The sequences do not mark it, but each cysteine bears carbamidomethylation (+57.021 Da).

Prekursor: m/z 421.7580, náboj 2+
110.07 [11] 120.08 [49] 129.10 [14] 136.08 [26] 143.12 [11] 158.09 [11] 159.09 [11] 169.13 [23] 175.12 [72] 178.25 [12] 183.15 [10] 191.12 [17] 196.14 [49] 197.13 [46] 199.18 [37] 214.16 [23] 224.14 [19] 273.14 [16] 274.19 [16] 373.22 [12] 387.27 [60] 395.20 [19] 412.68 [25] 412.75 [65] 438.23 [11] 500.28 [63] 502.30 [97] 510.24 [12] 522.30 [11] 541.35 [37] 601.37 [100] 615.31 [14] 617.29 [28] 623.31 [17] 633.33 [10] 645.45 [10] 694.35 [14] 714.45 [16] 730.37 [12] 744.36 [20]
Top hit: QLVDLVR
Probability correct: 0.99
Modified residues: none
Molecular formula: C37H67N11O11
Calculated monoisotopic mass: 841.5022 Da
Mass error: -0.8 ppm
Cleavages seen: 6 of 6
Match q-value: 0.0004
Neutral mass: 841.501 Da
Residues whose order the peaks leave open: none
Fragment ions: 158.09 y1-NH3+ | 175.12 y1+ | 214.16 a2+ | 224.14 b2-H2O+ | 274.19 y2+ | 387.27 y3+ | 412.75 prec-H2O++ | 438.23 b4-H2O+ | 502.30 y4+ | 601.37 y5+ | 714.45 y6+

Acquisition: Species sampled: Moorella thermoacetica ATCC 39073. Proteins extracted with 1% SDS and 8 M urea, sonicated, trypsin digested, C18 spin column cleanup; EASY-nano-LC 1200 coupled to Orbitrap Fusion Lumos, DDA, label-free. Conditions of this sample: strain: ATCC 39073. Digested with trypsin. MS instrument: Orbitrap Fusion Lumos | fragmentation: HCD.